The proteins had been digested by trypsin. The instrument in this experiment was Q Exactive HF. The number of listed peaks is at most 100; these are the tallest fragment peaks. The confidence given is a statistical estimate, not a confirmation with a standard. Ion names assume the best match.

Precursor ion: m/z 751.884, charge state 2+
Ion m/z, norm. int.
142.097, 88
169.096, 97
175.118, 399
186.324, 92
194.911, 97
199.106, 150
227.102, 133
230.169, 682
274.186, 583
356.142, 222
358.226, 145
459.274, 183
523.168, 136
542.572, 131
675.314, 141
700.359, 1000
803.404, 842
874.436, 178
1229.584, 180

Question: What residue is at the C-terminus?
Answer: It is arginine (R).

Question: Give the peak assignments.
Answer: 175.118 y1, 274.186 y2, 700.359 y6, 358.226 b1, 459.274 b2, 803.404 b5, 874.436 b6, 1229.584 b9, 169.096 internal-AP, 199.106 internal-PE-CO, 227.102 internal-PE, 356.142 internal-PEE, 230.169 cleaved tag

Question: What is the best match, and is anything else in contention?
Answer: (+229.16)-QTTQDAPEEVR [0.99]

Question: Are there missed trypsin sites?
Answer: There are none.